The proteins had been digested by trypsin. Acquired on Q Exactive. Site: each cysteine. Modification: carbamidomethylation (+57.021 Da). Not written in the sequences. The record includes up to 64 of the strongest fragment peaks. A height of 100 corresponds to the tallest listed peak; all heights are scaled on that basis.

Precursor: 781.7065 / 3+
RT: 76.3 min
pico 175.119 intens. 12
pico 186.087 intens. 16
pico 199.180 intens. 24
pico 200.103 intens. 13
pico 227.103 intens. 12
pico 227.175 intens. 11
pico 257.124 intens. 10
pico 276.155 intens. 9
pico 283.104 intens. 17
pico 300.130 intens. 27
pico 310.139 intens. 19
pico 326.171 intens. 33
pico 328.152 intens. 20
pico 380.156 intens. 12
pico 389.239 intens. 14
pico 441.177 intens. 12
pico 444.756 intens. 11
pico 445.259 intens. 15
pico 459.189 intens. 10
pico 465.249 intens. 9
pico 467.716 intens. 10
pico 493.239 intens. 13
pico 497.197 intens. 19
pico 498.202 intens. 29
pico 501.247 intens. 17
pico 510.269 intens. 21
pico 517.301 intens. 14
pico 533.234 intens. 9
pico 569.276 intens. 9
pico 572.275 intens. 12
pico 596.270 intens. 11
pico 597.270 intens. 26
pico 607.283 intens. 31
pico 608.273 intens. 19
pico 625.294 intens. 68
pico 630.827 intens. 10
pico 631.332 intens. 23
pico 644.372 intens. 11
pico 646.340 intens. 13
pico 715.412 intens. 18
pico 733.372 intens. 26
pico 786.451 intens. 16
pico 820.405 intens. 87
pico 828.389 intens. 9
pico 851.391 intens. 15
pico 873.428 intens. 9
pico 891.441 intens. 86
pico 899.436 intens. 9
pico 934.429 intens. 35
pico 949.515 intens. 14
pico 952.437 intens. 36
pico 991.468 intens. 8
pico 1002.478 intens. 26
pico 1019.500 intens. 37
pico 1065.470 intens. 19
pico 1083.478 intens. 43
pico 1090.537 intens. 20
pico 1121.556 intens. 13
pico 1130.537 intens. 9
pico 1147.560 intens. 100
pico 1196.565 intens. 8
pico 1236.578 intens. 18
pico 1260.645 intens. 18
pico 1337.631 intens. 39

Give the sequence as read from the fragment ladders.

The precursor ion (m/z 781.7065, charge 3+) has a neutral mass of 2342.098 Da.

We read the y series from the C-terminus, starting from water plus a proton (19.018):
y2 276.155: +257.137 = a gap that may be E + K, or R + T (this step gives no order)
y3 389.239: +113.084 = L/I
y4 517.301: +128.062 = Q
y5 646.340: +129.039 = E
y6 733.372: +87.032 = S
y7 820.405: +87.033 = S
y8 891.441: +71.036 = A
y9 1019.500: +128.059 = Q
y10 1090.537: +71.037 = A
y11 1147.560: +57.023 = G
y12 1260.645: +113.085 = L/I
How far from the last y ion to MH+? 1082.46 = unidentified residues

b ions read from the N-terminal end; the starting point is a proton (1.007):
b2 186.087: +185.080 = a gap that may be A + N, or G + Q (this step gives no order)
b3 300.130: +114.043 = N
b5 510.269: +210.139 = a gap that may be L/I + P (this step gives no order)
b6 625.294: +115.025 = D
b8 851.391: +226.097 = a gap that may be E + P (this step gives no order)
b9 952.437: +101.046 = T
b10 1083.478: +131.041 = M
b11 1196.565: +113.087 = L/I

These steps get as far as <185.080>N<210.139>D<226.097>TMLGAQASSEQL<257.137>, leaving the gaps open. L is written for L/I.

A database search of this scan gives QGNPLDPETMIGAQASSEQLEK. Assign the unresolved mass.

185.080 = QG (calculated 185.080)
210.139 = PL (calculated 210.137)
226.097 = PE (calculated 226.095)
257.137 = EK (calculated 257.138)
Total: 2342.106 Da calculated, 2342.098 Da from the precursor.

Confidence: 99%
Peak identities:
y2 +EK: 276.155
y3 +L: 389.239
y4 +Q: 517.301
y5 +E: 646.340
y6 +S: 733.372
y7 +S: 820.405
y8 +A: 891.441
y9 +Q: 1019.500
y10 +A: 1090.537
y11 +G: 1147.560
y12 +I: 1260.645
y12++: 630.827
b2 +QG: 186.087
b3 +N: 300.130
b5 +PL: 510.269
b6 +D: 625.294
b8 +PE: 851.391
b9 +T: 952.437
b10 +M: 1083.478
b11 +I: 1196.565
y8-H2O: 873.428
y9-NH3: 1002.478
y9-H2O++: 501.247
y11-NH3: 1130.537
b3-NH3: 283.104
b4-NH3: 380.156
b5-NH3: 493.239
b6-H2O: 607.283
b6-NH3: 608.273
b9-H2O: 934.429
b10-H2O: 1065.470
int(AQ): 200.103
int(PE): 227.103
int(GAQ): 257.124
int(PET-H2O): 310.139
int(PLD): 326.171
int(PET): 328.152
int(PETM): 459.189
int(PETMI): 572.275